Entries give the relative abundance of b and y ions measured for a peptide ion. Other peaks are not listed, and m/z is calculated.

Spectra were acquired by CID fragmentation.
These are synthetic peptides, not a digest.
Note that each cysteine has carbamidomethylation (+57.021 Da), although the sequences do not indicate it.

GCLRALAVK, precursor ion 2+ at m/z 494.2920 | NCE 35
147.113|8%[y1] 215.655|1%[y4(2+)]
218.059|2%[b2] 244.126|1%[b4(2+)]
246.181|8%[y2] 251.173|1%[y5(2+)]
279.644|1%[b5(2+)] 317.218|8%[y3]
329.224|1%[y6(2+)] 331.143|1%[b3]
336.187|1%[b6(2+)] 371.705|5%[b7(2+)]
385.766|2%[y7(2+)] 421.239|1%[b8(2+)]
430.302|2%[y4] 465.781|3%[y8(2+)]
487.245|3%[b4] 501.340|2%[y5]
558.282|4%[b5] 657.441|4%[y6]
671.366|14%[b6] 742.403|59%[b7]
770.525|5%[y7] 841.471|100%[b8]

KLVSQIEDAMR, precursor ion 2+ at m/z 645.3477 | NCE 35
242.186|7%[b2] 306.159|2%[y2]
311.137|10%[y5(2+)] 335.218|1%[b6(2+)]
341.255|7%[b3] 377.197|23%[y3]
428.287|2%[b4] 457.253|26%[b8(2+)]
475.224|1%[y8(2+)] 492.223|13%[y4]
556.345|6%[b5] 558.292|5%[b10(2+)]
581.300|6%[y10(2+)] 621.266|13%[y5]
669.429|3%[b6] 734.350|10%[y6]
798.472|16%[b7] 862.409|4%[y7]
913.499|68%[b8] 949.441|25%[y8]
984.536|1%[b9] 1048.509|21%[y9]
1115.577|5%[b10] 1161.593|100%[y10]

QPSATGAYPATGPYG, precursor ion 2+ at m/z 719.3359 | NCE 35
226.119|1%[b2] 239.103|2%[y2]
313.151|1%[b3] 336.155|10%[y3]
384.188|4%[b4] 393.177|14%[y4]
485.235|4%[b5] 494.225|35%[y5]
542.257|2%[b6] 565.262|1%[y6]
613.294|16%[b7] 662.314|100%[y7]
776.357|81%[b8] 825.378|17%[y8]
873.410|3%[b9] 896.415|1%[y9]
944.447|29%[b10] 953.436|2%[y10]
1045.495|22%[b11] 1054.484|2%[y11]
1102.516|14%[b12] 1199.569|2%[b13]
1212.553|1%[y13] 1309.606|1%[y14]
1362.632|1%[b14]

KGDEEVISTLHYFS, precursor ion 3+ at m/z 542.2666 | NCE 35
186.124|1%[b2] 253.118|2%[y2]
277.124|1%[y4(2+)] 280.122|1%[b5(2+)]
301.151|1%[b3] 329.656|2%[b6(2+)]
333.666|1%[y5(2+)] 384.190|2%[y6(2+)]
386.198|10%[b7(2+)] 416.182|1%[y3]
427.706|5%[y7(2+)] 429.714|15%[b8(2+)]
430.193|15%[b4] 480.238|2%[b9(2+)]
484.248|5%[y8(2+)] 533.782|4%[y9(2+)]
553.241|2%[y4] 559.236|4%[b5]
598.303|1%[y10(2+)] 605.309|5%[b11(2+)]
658.304|29%[b6] 662.825|1%[y11(2+)]
666.325|5%[y5] 686.841|20%[b12(2+)]
720.338|1%[y12(2+)] 760.375|100%[b13(2+)]
767.372|4%[y6] 771.388|10%[b7]
854.404|10%[y7] 858.420|8%[b8]
959.468|1%[b9] 967.488|1%[y8]
1066.557|1%[y9] 1072.552|1%[b10]

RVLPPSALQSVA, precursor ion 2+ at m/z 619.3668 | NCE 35
189.123|1%[y2] 256.177|1%[b2]
276.155|1%[y3] 369.261|35%[b3]
404.214|2%[y4] 417.763|2%[b8(2+)]
466.314|1%[b4] 481.793|4%[b9(2+)]
517.298|3%[y5] 525.309|15%[b10(2+)]
563.366|2%[b5] 574.843|100%[b11(2+)]
588.335|2%[y6] 650.398|1%[b6]
675.367|1%[y7] 721.436|3%[b7]
772.420|1%[y8] 834.520|6%[b8]
869.473|40%[y9] 962.578|8%[b9]
982.557|1%[y10] 1049.610|3%[b10]
1081.625|1%[y11]

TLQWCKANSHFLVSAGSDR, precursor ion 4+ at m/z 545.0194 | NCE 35
175.119|5%[y1] 189.093|1%[y3(2+)]
215.139|13%[b2] 217.603|3%[y4(2+)]
253.122|9%[y5(2+)] 290.146|3%[y2]
296.638|27%[y6(2+)] 343.198|4%[b3]
346.172|4%[y7(2+)] 363.521|1%[y10(3+)]
377.178|14%[y3] 392.532|1%[y11(3+)]
402.714|3%[y8(2+)] 409.205|2%[b6(2+)]
409.529|2%[b10(3+)] 430.546|2%[y12(3+)]
434.199|100%[y4] 444.723|4%[b7(2+)]
454.225|2%[y13(3+)] 458.552|12%[b11(3+)]
476.248|3%[y9(2+)] 496.247|19%[b12(3+)]
496.923|9%[y14(3+)] 501.745|4%[b8(2+)]
505.237|23%[y5] 529.270|41%[b13(3+)]
529.277|41%[b4] 550.267|1%[y15(3+)]
558.280|10%[b14(3+)] 581.959|14%[b15(3+)]
588.294|2%[y11(2+)] 592.269|36%[y6]
600.966|5%[b16(3+)] 612.293|21%[y16(3+)]
645.315|9%[y12(2+)] 687.325|12%[b11(2+)]
691.337|10%[y7] 743.867|50%[b12(2+)]
744.881|12%[y14(2+)] 793.401|78%[b13(2+)]
804.421|2%[y8] 817.403|1%[b6]
824.897|1%[y15(2+)] 836.917|40%[b14(2+)]
872.435|8%[b15(2+)] 888.440|1%[b7]
917.936|1%[y16(2+)] 944.462|1%[b17(2+)]
951.489|1%[y9] 1002.483|1%[b8]
1038.508|1%[y18(2+)] 1088.548|1%[y10]

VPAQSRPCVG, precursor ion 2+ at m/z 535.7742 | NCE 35
175.108|1%[y2] 197.128|3%[b2]
268.166|2%[b3] 320.182|1%[b6(2+)]
335.138|1%[y3] 338.166|1%[y6(2+)]
396.224|3%[b4] 402.195|1%[y7(2+)]
432.191|8%[y4] 437.714|2%[y8(2+)]
448.724|11%[b8(2+)] 483.256|1%[b5]
486.240|100%[y9(2+)] 498.258|15%[b9(2+)]
588.292|4%[y5] 639.357|7%[b6]
675.324|14%[y6] 736.410|1%[b7]
803.383|9%[y7] 874.420|16%[y8]
896.441|1%[b8] 971.473|3%[y9]
995.509|1%[b9]

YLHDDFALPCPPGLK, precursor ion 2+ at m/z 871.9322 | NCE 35
260.197|1%[y2] 277.155|1%[b2]
317.218|1%[y3] 414.214|10%[b3]
414.271|10%[y4] 441.249|4%[y8(2+)]
488.232|1%[b8(2+)] 511.324|22%[y5]
529.241|4%[b4] 536.759|1%[b9(2+)]
616.774|1%[b10(2+)] 644.267|8%[b5]
665.300|1%[b11(2+)] 665.329|1%[y12(2+)]
671.354|4%[y6] 713.827|1%[b12(2+)]
733.858|82%[y13(2+)] 742.337|2%[b13(2+)]
768.407|100%[y7] 790.401|4%[y14(2+)]
791.336|15%[b6] 798.879|3%[b14(2+)]
862.373|25%[b7] 881.491|18%[y8]
952.528|20%[y9] 975.457|76%[b8]
1072.510|2%[b9] 1099.597|12%[y10]
1214.624|12%[y11] 1232.541|15%[b10]
1329.593|18%[b11] 1329.651|18%[y12]
1426.646|1%[b12] 1466.710|2%[y13]
1483.667|1%[b13] 1596.752|2%[b14]

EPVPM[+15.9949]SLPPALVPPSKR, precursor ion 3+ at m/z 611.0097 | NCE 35
175.119|1%[y1] 227.103|1%[b2]
244.153|1%[y4(2+)] 292.679|16%[y5(2+)]
326.171|1%[b3] 342.214|5%[y6(2+)]
390.246|1%[y3] 398.756|2%[y7(2+)]
434.274|1%[y8(2+)] 482.801|3%[y9(2+)]
487.299|4%[y4] 531.327|100%[y10(2+)]
570.259|1%[b5] 584.352|48%[y5]
587.869|12%[y11(2+)] 631.385|47%[y12(2+)]
657.291|2%[b6] 683.420|4%[y6]
704.903|5%[y13(2+)] 753.429|83%[y14(2+)]
770.375|2%[b7] 796.504|1%[y7]
802.963|6%[y15(2+)] 851.490|1%[y16(2+)]
867.428|1%[b8] 867.541|1%[y8]
964.481|1%[b9] 964.594|1%[y9]
1035.518|3%[b10] 1061.647|1%[y10]
1148.602|3%[b11] 1174.731|1%[y11]
1247.670|2%[b12]

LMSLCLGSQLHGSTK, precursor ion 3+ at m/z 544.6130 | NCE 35
245.132|6%[b2] 248.160|1%[y2]
265.140|1%[y5(2+)] 321.682|1%[y6(2+)]
332.164|1%[b3] 335.193|1%[y3]
392.214|1%[y4] 429.227|1%[y8(2+)]
457.738|11%[y9(2+)] 514.280|2%[y10(2+)]
529.273|1%[y5] 594.296|8%[y11(2+)]
605.279|1%[b5] 620.812|1%[b11(2+)]
642.357|1%[y6] 649.323|1%[b12(2+)]
650.838|6%[y12(2+)] 694.354|100%[y13(2+)]
718.363|1%[b6] 743.363|1%[b14(2+)]
759.874|11%[y14(2+)] 770.416|1%[y7]
775.384|1%[b7] 857.448|1%[y8]
862.416|1%[b8] 914.469|1%[y9]
990.475|1%[b9] 1027.553|1%[y10]

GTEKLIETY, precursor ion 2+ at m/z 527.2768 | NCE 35
159.076|2%[b2] 182.081|42%[y1]
265.153|3%[b5(2+)] 283.129|58%[y2]
288.119|1%[b3] 386.216|1%[b7(2+)]
412.171|51%[y3] 416.214|8%[b4]
436.740|21%[b8(2+)] 448.242|2%[y7(2+)]
498.766|7%[y8(2+)] 638.340|6%[y5]
642.382|100%[b6] 766.435|5%[y6]
771.425|78%[b7] 872.472|73%[b8]
895.477|10%[y7]

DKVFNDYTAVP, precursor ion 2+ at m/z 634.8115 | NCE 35
215.139|2%[y2] 244.129|2%[b2]
286.176|1%[y3] 343.198|1%[b3]
360.172|1%[b6(2+)] 387.224|1%[y4]
441.703|1%[b7(2+)] 490.266|1%[b4]
492.227|1%[b8(2+)] 527.746|13%[b9(2+)]
550.287|1%[y5] 577.280|94%[b10(2+)]
577.298|94%[y10(2+)] 604.309|2%[b5]
665.314|1%[y6] 719.336|1%[b6]
779.357|2%[y7] 882.399|1%[b7]
926.425|1%[y8] 983.447|1%[b8]
1025.494|3%[y9] 1054.484|21%[b9]
1153.552|100%[b10] 1153.589|100%[y10]